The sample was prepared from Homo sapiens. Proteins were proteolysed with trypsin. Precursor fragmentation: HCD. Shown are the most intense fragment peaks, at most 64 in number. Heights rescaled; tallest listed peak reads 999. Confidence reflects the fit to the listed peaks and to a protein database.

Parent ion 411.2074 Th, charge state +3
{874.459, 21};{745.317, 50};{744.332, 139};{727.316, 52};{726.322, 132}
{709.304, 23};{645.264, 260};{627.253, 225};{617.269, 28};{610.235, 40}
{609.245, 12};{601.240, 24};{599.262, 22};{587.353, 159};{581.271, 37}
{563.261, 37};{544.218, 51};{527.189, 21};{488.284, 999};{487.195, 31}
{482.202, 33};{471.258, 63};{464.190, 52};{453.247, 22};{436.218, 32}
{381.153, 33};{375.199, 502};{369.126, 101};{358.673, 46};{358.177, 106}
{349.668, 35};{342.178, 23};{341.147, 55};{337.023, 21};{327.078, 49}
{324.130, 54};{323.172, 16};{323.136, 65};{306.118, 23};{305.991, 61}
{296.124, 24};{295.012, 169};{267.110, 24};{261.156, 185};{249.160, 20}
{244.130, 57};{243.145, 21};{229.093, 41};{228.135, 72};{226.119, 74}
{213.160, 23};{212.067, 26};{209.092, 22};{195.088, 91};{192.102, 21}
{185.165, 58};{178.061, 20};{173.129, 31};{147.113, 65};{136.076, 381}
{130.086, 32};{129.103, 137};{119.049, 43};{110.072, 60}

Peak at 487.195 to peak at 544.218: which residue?
Gap: 57.023 | Match: glycine (G) | Residue mass: 57.021

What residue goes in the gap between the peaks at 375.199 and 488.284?
They sit 113.085 apart, and that matches leucine or isoleucine (L/I) (residue mass 113.084).

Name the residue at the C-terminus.
Lysine [K].

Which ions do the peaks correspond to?
488.284  y4+
375.199  y3+
136.076  Y immonium
645.264  b6+
627.253  b6-H2O+
261.156  y2+
587.353  y5+
744.332  b7+
129.103  y1-H2O+
726.322  b7-H2O+
358.177  y3-NH3+
195.088  internal-GH
228.135  internal-LN
323.136  b6++
147.113  y1+
471.258  y4-NH3+
110.072  H immonium
185.165  internal-VL-CO
244.130  y2-NH3+
324.130  internal-GHE
544.218  b5+
229.093  internal-NN
381.153  internal-GHEG
130.086  y1-NH3+
487.195  b4+
617.269  a6+
267.110  internal-HE
306.118  internal-GHE-H2O
213.160  internal-VL
342.178  internal-LNN
874.459  y8+
243.145  y2-H2O+

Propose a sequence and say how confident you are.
{"YGHEGTVLNNK": "99%"}

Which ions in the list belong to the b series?
b4, b5, b6 and b7.

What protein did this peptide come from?
Kelch-like protein 15 (KLHL15, Q96M94), residues 417 to 427.

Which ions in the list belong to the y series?
y1, y2, y3, y4, y5 and y8.